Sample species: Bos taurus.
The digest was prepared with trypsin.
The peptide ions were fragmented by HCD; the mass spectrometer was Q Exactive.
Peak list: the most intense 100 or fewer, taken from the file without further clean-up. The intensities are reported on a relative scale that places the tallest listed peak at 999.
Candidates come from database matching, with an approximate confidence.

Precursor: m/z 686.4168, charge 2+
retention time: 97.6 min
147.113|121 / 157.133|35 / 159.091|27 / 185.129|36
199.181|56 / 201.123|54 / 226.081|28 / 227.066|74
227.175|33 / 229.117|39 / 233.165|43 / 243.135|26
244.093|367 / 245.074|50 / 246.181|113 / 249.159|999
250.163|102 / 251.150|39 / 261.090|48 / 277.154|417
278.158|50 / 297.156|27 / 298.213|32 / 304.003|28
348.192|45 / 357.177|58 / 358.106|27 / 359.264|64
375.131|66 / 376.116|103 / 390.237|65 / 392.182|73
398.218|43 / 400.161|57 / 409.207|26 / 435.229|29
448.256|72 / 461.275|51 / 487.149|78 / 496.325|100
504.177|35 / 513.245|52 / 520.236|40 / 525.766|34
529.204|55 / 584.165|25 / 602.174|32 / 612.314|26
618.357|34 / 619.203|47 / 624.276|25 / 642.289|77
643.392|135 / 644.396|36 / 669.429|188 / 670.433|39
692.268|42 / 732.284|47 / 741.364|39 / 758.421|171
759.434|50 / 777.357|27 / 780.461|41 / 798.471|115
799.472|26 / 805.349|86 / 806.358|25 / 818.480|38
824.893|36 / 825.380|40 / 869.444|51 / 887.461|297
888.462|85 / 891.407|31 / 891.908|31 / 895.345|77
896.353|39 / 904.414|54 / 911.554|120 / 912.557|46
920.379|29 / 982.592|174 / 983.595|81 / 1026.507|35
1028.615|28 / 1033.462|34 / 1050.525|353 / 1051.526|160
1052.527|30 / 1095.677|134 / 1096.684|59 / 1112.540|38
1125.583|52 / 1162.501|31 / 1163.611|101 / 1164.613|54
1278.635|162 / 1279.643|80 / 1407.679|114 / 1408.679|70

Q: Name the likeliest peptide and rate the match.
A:
1) IYIAIEPAQLLK (very high, 99%)

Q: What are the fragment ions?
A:
m/z 249.159: a2
m/z 277.154: b2
m/z 669.429: y6
m/z 982.592: y9
m/z 1095.677: y10
m/z 147.113: y1
m/z 911.554: y8
m/z 798.471: y7
m/z 250.163: a2 M+1
m/z 983.595: y9 M+1
m/z 390.237: b3
m/z 1096.684: y10 M+1
m/z 461.275: b4
m/z 278.158: b2 M+1
m/z 912.557: y8 M+1
m/z 348.192: int(YIA)
m/z 780.461: y7-H2O
m/z 670.433: y6 M+1
m/z 298.213: int(IAI)
m/z 297.156: int(PAQ)
m/z 799.472: y7 M+1
Probable co-eluting peptide: YLDQMEDLYEDFHIVK/3 at m/z 686.66, with y2 246.181, y3 359.264, b3 392.182, y4 496.325, b4 520.236, y5 643.392, y6 758.421, y7 887.461, b7 895.345, y8 1050.525, y9 1163.611, y10 1278.635, y11 1407.679